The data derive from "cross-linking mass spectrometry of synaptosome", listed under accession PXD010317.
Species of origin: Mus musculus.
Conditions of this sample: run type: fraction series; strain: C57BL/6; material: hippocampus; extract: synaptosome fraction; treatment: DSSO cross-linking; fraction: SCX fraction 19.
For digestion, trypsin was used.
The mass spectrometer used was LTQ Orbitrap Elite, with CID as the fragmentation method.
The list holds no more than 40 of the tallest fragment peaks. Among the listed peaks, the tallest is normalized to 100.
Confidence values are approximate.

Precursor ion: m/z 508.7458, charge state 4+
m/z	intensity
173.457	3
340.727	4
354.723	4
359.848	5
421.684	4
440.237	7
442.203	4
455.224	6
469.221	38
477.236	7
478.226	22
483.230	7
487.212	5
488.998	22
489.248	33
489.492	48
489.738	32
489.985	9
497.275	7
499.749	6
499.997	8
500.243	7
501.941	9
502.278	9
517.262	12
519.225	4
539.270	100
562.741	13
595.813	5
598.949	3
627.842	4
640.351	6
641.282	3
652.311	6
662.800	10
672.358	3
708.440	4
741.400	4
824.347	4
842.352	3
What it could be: {"HMAFPGGGSIPPEGNTTPHK": "about even"}
Measured neutral mass: 2030.954 Da
Peak annotations: y10+++ 359.848, b9++ 421.684, b10-H2O++ 469.221, b10++ 478.226, b4 487.212, y10++ 539.270, y11++ 595.813, b6 641.282, b9-H2O 824.347